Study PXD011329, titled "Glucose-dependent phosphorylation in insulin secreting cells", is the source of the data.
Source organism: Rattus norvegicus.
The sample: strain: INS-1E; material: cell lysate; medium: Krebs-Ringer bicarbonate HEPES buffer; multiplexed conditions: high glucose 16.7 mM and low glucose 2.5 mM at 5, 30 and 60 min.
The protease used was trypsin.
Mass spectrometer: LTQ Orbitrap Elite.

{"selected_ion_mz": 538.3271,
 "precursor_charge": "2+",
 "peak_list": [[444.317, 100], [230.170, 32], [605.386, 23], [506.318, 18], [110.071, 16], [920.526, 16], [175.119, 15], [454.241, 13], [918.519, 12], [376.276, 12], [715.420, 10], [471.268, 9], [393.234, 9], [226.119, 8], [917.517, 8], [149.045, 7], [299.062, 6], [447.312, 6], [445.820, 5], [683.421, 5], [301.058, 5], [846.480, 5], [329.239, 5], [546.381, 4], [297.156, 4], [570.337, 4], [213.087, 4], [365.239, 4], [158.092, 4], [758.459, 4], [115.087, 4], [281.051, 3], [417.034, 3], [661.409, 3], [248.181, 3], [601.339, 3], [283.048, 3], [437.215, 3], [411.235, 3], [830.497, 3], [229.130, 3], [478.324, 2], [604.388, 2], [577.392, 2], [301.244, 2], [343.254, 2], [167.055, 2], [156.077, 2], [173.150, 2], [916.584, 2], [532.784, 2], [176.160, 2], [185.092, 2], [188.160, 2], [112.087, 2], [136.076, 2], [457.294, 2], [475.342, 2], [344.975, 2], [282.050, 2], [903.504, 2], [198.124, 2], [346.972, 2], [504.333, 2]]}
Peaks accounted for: 175.119 y1 +R, 471.268 y4 +PQA, 570.337 y5 +V, 683.421 y6 +L, 393.234 b1 +[TMT6plex]-Y, 506.318 b2 +L, 605.386 b3 +V, 830.497 b5 +PQ, 158.092 y1-NH3, 229.130 y2-NH3, 454.241 y4-NH3, 365.239 a1, 478.324 a2, 577.392 a3, 297.156 int PQA, 112.087 immonium R-NH3, 136.076 immonium Y, 230.170 intact tag
Suggested sequence: [TMT6plex]-YLVPQAR (confidence 0.99)
PTMs: a TMT 6/10/11-plex tag on the N-terminus | Elemental formula: C47[13C]4H83N12[15N]O12 | Matched intensity: 34% | Protein match: Lon protease homolog, mitochondrial (Lonp1, Q924S5) | Protein positions: 663-669 | Measured neutral mass: 1074.640 Da